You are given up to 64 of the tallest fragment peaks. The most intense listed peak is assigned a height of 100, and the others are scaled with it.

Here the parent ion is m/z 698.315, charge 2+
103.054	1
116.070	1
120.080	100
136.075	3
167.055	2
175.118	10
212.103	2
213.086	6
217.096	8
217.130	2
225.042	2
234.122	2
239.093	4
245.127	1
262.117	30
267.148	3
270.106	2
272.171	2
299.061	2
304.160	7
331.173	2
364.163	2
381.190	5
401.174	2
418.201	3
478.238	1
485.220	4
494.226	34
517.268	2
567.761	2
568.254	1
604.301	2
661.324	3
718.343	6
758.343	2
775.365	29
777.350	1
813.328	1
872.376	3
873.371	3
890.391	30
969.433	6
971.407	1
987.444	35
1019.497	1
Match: GGFFPN[+0.9840]GGGSVNER
Posterior probability: 99%
Modified residues: deamidation on N6; Chemical formula: C60H86N18O21; Calculated mass: 1394.6215 Da; Intensity explained: 87%; Backbone bonds with an ion: 11 of 13; Protein's organism: Nitrospira moscoviensis; Stretches of unproven order: G1-F3
Peak identities: {"imm. F": 120.080, "y1": 175.118, "internal PN[+0.9840]": 213.086, "a3": 234.122, "internal FP": 245.127, "b3": 262.117, "internal PN[+0.9840]G": 270.106, "y2": 304.160, "y3-17": 401.174, "y3": 418.201, "y10-18^2+": 485.220, "y10^2+": 494.226, "y4": 517.268, "y11^2+": 567.761, "y5": 604.301, "y6": 661.324, "y7": 718.343, "y8-17": 758.343, "y8": 775.365, "y9-18": 872.376, "y9-17": 873.371, "y9": 890.391, "y10-18": 969.433, "y10": 987.444}

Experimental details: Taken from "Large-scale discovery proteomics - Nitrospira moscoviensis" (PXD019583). Organism of origin: Nitrospira moscoviensis. The sample: run type: fraction series; strain: M-1; genome: NZ_CP011801.1; material: cells; medium: NOB mineral salts medium with nitrite; setting: membrane bioreactor, steady state; extract: soluble protein fraction, high pH reversed-phase fractionated; fraction: high pH fraction 3. The proteins had been digested by trypsin. Run on Q Exactive.